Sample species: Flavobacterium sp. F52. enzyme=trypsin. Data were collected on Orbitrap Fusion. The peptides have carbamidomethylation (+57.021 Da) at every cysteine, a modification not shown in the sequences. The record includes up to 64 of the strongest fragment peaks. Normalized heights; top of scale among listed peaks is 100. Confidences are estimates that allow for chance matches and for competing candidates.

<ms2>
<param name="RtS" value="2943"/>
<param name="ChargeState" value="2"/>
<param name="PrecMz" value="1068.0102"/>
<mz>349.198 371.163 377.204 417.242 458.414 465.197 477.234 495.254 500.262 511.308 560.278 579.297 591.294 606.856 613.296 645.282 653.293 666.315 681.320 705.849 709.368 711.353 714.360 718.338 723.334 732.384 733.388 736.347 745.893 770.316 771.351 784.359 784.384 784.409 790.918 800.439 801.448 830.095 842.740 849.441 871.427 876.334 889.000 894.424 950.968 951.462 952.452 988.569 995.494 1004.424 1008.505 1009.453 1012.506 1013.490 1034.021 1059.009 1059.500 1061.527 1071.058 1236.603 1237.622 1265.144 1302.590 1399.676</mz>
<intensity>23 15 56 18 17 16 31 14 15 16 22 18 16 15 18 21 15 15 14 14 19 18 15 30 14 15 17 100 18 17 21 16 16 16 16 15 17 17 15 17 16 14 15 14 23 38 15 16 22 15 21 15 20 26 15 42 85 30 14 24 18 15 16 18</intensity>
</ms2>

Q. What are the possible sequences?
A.
1. YALETSAYLDFENQITEK (secure)

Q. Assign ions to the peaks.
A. 736.347 -> b7; 1059.500 -> parent-NH3^2; 377.204 -> y3; 1059.009 -> parent-H2O^2; 951.462 -> y16^2 13C; 477.234 -> b4; 718.338 -> b7-H2O; 1236.603 -> y10; 950.968 -> y16^2; 560.278 -> b5-H2O; 1008.505 -> y8; 1012.506 -> b9; 1399.676 -> y11; 732.384 -> y6; 894.424 -> y15^2

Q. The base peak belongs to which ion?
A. Peak m/z 736.347 -> b7: the first 7 residues (YALETSA), charge 1+.

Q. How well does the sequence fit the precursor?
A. Theoretical m/z = 1068.0126, thus error = -2.2 ppm.